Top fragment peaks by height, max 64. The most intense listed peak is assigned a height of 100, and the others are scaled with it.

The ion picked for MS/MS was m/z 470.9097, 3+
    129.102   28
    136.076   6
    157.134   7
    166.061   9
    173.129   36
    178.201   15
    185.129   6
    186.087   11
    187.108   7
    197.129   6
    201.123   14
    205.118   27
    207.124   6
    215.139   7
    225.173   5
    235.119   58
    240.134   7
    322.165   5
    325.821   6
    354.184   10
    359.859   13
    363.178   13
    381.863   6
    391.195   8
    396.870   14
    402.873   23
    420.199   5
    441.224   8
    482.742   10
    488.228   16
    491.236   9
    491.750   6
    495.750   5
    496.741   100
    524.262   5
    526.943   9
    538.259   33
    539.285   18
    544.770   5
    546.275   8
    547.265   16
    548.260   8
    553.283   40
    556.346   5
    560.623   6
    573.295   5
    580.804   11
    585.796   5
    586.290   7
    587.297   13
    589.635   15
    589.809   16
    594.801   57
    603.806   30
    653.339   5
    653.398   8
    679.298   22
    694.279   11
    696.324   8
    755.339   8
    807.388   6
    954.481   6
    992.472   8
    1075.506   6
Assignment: PHQGAGMKGQITVS [almost certain, 99%]
Molecular formula: C59H99N19O19S | Theoretical neutral mass: 1409.7085 Da | Error: -0.9 ppm | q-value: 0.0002 | From protein: Plastocyanin (LOC112274486, A9RT82) | Position in protein: 154-167 | Protein's organism: Physcomitrium patens | Observed mass: 1409.707 Da
Peak annotations:
    129.102   28 = none
    136.076   6 = none
    157.134   7 = none
    166.061   9 = none
    173.129   36 = internal-TV-CO
    178.201   15 = none
    185.129   6 = none
    186.087   11 = internal-QG
    187.108   7 = y2-H2O
    197.129   6 = internal-IT-H2O
    201.123   14 = internal-TV
    205.118   27 = y2
    207.124   6 = a2
    215.139   7 = internal-IT
    225.173   5 = none
    235.119   58 = b2
    240.134   7 = none
    322.165   5 = none
    325.821   6 = none
    354.184   10 = none
    359.859   13 = none
    363.178   13 = b3
    381.863   6 = none
    391.195   8 = none
    396.870   14 = none
    402.873   23 = none
    420.199   5 = b4
    441.224   8 = none
    482.742   10 = none
    488.228   16 = b10-NH3 2+
    491.236   9 = b5
    491.750   6 = none
    495.750   5 = none
    496.741   100 = b10 2+
    524.262   5 = none
    526.943   9 = none
    538.259   33 = none
    539.285   18 = none
    544.770   5 = b11-NH3 2+
    546.275   8 = none
    547.265   16 = none
    548.260   8 = b6
    553.283   40 = b11 2+
    556.346   5 = none
    560.623   6 = none
    573.295   5 = none
    580.804   11 = none
    585.796   5 = none
    586.290   7 = none
    587.297   13 = none
    589.635   15 = none
    589.809   16 = none
    594.801   57 = b12-H2O 2+
    603.806   30 = b12 2+
    653.339   5 = b13 2+
    653.398   8 = none
    679.298   22 = b7
    694.279   11 = none
    696.324   8 = none
    755.339   8 = none
    807.388   6 = b8
    954.481   6 = none
    992.472   8 = b10
    1075.506   6 = none

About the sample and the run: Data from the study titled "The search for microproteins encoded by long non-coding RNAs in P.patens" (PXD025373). Sample source (organism): Physcomitrium patens. Sample conditions: material: gametophore; extract: endogenous peptides. Was there a digestion step? No, the peptides were measured without protease treatment. Note that the data were acquired on Q Exactive HF with HCD fragmentation.